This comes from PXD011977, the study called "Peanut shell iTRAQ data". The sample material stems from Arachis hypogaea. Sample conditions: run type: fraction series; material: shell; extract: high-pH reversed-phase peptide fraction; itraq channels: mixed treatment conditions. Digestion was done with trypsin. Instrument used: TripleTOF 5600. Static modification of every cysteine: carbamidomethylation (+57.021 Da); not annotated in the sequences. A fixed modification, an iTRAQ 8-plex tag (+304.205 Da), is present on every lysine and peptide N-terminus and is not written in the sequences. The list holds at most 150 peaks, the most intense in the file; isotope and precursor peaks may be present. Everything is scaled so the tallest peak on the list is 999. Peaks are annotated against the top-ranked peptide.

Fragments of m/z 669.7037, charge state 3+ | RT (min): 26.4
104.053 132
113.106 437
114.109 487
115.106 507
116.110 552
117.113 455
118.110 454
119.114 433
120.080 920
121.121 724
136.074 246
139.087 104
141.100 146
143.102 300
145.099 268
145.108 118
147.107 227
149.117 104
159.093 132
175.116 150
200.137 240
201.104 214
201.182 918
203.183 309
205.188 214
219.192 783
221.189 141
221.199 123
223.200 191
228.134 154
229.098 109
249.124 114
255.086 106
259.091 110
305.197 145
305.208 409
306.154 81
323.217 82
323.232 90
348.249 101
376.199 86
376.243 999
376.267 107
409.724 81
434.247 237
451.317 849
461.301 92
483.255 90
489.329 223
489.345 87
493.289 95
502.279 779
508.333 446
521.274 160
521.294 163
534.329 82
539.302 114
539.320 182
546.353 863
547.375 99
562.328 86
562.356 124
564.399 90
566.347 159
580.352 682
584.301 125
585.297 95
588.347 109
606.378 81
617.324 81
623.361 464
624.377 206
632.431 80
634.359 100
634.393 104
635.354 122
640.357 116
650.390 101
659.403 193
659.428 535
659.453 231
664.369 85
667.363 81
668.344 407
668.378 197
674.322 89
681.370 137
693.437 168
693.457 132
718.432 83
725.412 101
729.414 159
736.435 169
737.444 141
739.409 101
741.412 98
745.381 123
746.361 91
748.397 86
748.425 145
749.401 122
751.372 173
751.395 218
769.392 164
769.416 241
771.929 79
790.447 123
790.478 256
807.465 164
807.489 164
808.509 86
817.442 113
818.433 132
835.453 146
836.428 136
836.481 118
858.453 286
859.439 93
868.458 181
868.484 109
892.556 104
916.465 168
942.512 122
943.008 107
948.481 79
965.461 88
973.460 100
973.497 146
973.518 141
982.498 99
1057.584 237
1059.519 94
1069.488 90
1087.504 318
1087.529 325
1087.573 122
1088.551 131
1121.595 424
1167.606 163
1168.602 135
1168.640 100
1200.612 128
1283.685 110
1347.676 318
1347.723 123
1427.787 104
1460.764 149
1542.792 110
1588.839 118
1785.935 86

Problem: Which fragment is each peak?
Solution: 451.32 -> y1; 580.35 -> y2; 693.44 -> y3; 807.49 -> y4; 376.24 -> b1; 539.32 -> b2; 769.39 -> b4; 916.47 -> b5; 973.50 -> b6; 1087.53 -> b7; 1200.61 -> b8; 562.36 -> y2-H2O; 790.45 -> y4-NH3; 521.29 -> b2-H2O; 751.40 -> b4-H2O; 348.25 -> a1; 640.36 -> a3; 136.07 -> immonium Y; 305.21 -> intact tag; 113.11 -> reporter ion; 114.11 -> reporter ion; 115.11 -> reporter ion; 116.11 -> reporter ion; 117.11 -> reporter ion; 118.11 -> reporter ion; 119.11 -> reporter ion; 121.12 -> reporter ion

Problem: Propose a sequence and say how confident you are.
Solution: AYETFGNINIEK (0.98)